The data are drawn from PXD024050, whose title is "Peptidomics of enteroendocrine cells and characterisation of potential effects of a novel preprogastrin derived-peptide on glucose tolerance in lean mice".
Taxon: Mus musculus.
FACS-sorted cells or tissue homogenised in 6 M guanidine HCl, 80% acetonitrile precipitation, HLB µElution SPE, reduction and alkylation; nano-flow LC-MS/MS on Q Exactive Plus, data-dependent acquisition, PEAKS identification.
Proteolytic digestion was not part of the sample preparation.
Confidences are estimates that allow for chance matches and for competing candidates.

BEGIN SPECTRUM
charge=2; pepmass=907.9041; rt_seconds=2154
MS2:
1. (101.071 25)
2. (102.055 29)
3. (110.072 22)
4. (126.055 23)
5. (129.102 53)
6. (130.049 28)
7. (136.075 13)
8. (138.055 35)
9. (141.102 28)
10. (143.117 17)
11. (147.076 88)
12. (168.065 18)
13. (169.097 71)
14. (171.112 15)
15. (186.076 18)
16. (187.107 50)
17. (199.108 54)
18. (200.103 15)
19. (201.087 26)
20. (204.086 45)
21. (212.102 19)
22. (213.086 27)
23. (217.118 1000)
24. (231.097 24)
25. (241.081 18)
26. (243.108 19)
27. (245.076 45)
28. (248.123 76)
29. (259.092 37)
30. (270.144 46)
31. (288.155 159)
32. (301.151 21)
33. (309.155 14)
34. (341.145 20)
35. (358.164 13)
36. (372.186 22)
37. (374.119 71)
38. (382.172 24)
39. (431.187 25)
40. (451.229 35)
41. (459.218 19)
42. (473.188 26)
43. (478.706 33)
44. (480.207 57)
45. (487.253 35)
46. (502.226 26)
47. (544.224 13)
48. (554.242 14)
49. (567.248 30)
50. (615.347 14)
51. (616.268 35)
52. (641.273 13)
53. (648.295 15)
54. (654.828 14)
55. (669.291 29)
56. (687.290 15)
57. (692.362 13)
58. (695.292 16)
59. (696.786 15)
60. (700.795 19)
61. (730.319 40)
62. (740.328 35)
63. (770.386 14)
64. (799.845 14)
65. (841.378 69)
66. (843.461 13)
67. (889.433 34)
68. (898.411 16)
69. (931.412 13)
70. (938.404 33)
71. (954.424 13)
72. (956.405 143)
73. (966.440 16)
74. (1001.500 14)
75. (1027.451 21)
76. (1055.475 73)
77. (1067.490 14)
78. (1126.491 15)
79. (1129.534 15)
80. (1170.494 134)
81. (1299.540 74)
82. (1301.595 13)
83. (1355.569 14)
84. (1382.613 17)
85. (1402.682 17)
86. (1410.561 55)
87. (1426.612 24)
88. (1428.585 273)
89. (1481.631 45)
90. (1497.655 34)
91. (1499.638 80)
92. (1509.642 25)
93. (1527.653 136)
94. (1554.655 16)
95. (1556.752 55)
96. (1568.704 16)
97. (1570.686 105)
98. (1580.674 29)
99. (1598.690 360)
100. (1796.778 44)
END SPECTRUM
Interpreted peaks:
y2 217.12
y3 288.16
b4 502.23
b6 616.27
b8 841.38
b9 956.41
b9^2 478.71
b10 1055.48
b11 1170.49
b12 1299.54
b13 1428.59
b14 1527.65
b15 1598.69
b15^2 799.85
y1-H2O 102.06
y2-H2O 199.11
y3-H2O 270.14
b12-H2O^2 641.27
b14-H2O 1509.64
b15-H2O 1580.67
a15 1570.69
internal AP-CO 141.10
internal VA-CO 143.12
internal AP 169.10
internal VA 171.11
internal GGP 212.10
internal EE-CO 231.10
internal EE-H2O 241.08
internal DE 245.08
internal EE 259.09
internal PQD 341.15
internal DEE 374.12
internal VDEE 473.19
Imm-Q 101.07
Best candidate: TDREGGPQDVDEEVAPT (prob. 99%)
PTMs: none; Molecular formula: C73H115N21O33; Calculated monoisotopic mass: 1813.7966 Da; Explained intensity: 65%; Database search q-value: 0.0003; Protein match: Tight junction protein ZO-3 (Tjp3, Q9QXY1); Protein positions: 809-825; Order taken from the database: T1-E4, P7-Q8, P16-T17